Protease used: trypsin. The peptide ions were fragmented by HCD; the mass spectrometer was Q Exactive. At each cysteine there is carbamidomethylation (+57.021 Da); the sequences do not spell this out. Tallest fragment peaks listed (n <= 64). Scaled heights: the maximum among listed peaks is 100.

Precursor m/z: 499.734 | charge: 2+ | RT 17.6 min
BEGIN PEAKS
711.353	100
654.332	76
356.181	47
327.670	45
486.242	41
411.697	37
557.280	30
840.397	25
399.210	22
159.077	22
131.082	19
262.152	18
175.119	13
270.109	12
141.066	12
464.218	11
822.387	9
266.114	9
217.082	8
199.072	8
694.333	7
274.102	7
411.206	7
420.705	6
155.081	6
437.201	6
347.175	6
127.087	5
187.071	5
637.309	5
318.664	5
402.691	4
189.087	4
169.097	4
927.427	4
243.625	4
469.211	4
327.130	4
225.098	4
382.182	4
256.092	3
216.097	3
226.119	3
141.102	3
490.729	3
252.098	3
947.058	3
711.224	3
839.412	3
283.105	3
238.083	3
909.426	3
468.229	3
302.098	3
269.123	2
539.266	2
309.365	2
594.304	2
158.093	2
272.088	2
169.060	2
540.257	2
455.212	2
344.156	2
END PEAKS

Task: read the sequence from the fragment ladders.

Precursor at m/z 499.734 and 2+, hence neutral mass 997.453 Da.

y ladder, starting at 19.018 for water plus a proton, read from the C-terminus:
y1 175.119: +156.101 = R
y2 262.152: +87.033 = S
y3 399.210: +137.058 = H
y4 486.242: +87.032 = S
y5 557.280: +71.038 = A
y6 654.332: +97.052 = P
y7 711.353: +57.021 = G
y8 840.397: +129.044 = a gap consistent with E
y9 927.427: +87.030 = S
Step from the final y ion to the whole peptide (MH+): 71.03 = A

Partial sequence: AS<gap 129.044>GPASHSR.

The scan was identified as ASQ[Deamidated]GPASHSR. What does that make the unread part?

Q[Deamidated] accounts for the 129.044 gap (calc. 129.043).
Total: 997.458 Da calculated, 997.453 Da from the precursor.

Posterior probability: 99%
Ion assignments:
y1	175.119
y2	262.152
y3	399.210
y4	486.242
y5	557.280
y6	654.332
y6++	327.670
y7	711.353
y7++	356.181
y8	840.397
y8++	420.705
y9	927.427
y9++	464.218
b2	159.077
y1-NH3	158.093
y3-NH3	382.182
y4-H2O	468.229
y5-H2O	539.266
y5-NH3	540.257
y6-NH3	637.309
y6-H2O++	318.664
y7-NH3	694.333
y7-H2O++	347.175
y8-H2O	822.387
y8-H2O++	411.697
y9-H2O	909.426
y9-H2O++	455.212
b2-H2O	141.066
b3-H2O	270.109
b4-H2O	327.130
a2	131.082
precursor-H2O++	490.729
int GP-CO	127.087
int PA-CO	141.102
int GP	155.081
int PA	169.097
int Q[Deamidated]G	187.071
int SQ[Deamidated]-CO	189.087
int SQ[Deamidated]-H2O	199.072
int SQ[Deamidated]	217.082
int SH	225.098
int GPA	226.119
int SQ[Deamidated]G-H2O	256.092
int SQ[Deamidated]G	274.102